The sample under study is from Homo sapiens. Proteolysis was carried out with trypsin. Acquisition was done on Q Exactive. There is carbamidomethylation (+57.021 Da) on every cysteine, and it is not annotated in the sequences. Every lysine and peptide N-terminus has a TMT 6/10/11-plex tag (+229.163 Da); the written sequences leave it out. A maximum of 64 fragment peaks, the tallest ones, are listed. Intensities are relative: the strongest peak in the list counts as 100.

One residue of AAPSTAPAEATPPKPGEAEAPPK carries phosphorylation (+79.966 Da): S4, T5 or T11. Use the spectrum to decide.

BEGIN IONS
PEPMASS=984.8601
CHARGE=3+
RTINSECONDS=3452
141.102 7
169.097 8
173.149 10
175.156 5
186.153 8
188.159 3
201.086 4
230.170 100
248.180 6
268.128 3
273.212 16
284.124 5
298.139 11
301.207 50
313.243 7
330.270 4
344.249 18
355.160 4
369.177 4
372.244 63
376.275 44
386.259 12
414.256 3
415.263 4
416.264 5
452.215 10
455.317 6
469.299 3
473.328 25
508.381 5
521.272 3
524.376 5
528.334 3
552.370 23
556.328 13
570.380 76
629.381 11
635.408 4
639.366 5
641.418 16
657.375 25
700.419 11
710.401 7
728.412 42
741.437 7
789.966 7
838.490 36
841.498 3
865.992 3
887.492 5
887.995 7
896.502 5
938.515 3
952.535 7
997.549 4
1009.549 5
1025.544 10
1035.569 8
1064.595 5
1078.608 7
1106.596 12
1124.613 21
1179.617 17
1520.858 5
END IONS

The position is T11, as in AAPSTAPAEAT[Phospho]PPKPGEAEAPPK. The fragment evidence, b5 at 657.375, b6 at 728.412 and b9 at 1025.544, agrees with T11 but not with T5. The observation of b4 at 556.328, b5 at 657.375 and b6 at 728.412 is consistent with T11 and inconsistent with S4.

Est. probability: 99%
Fragment matches:
376.28 y1
473.33 y2
570.38 y3
641.42 y4
841.50 y6
1124.61 y9
741.44 y10 2+
789.97 y11 2+
838.49 y12 2+
301.21 b1
372.24 b2
469.30 b3
556.33 b4
657.38 b5
728.41 b6
896.50 b8
1025.54 b9
455.32 y2-H2O
552.37 y3-H2O
952.54 y7-H2O
1009.55 y8-H2O
1106.60 y9-H2O
639.37 b5-H2O
710.40 b6-H2O
1179.62 b11-H3PO4
865.99 b14-H3PO4 2+
273.21 a1
344.25 a2
528.33 a4
629.38 a5
700.42 a6
997.55 a9
141.10 int(AP-CO)
169.10 int(AP)
201.09 int(AE)
284.12 int(PGE)
298.14 int(PAE)
355.16 int(PGEA)
369.18 int(APAE)
230.17 cleaved tag